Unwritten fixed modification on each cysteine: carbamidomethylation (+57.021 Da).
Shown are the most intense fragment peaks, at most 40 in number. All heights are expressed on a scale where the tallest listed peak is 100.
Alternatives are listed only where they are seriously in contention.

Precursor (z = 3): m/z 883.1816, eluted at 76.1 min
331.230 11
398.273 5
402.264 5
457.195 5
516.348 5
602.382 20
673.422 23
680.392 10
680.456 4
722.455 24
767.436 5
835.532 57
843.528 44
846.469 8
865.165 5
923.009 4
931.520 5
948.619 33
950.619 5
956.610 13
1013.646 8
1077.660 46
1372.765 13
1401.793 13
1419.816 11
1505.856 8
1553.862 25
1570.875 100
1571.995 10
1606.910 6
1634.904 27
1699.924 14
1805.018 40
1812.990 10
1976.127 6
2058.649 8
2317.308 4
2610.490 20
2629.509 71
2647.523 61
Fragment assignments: y3 +AIK (331.230) | y4 +A (402.264) | y6 +SL (602.382) | y7 +A (673.422) | y9 +GL (843.528) | y10 +I (956.610) | y11 +G (1013.646) | y15 (1372.765) | y17 +PT (1570.875) | y18 +E (1699.924) | y19 +I (1812.990) | b4 (398.273) | b8 (722.455) | b9 +I (835.532) | b10 +I (948.619) | b11 +E (1077.660) | b15 (1419.816) | b16++ +N (767.436) | b17 +T (1634.904) | b18++ +G (846.469) | b19 +I (1805.018) | b20++ +G (931.520) | b25 (2317.308) | y17-NH3 (1553.862) | b15-H2O (1401.793) | b20-NH3++ (923.009) | a17 (1606.910) | precursor (2647.523)
Likeliest peptide: GVLKPGAVIIEPTSGNTGIGLASLAAIK
Conf.: almost certain
Modifications: none
Theoretical neutral mass: 2646.5320 Da
Mass error: -3.4 ppm
Bonds covered: 16 of 27
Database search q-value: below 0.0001

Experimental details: The peptides result from digestion with trypsin.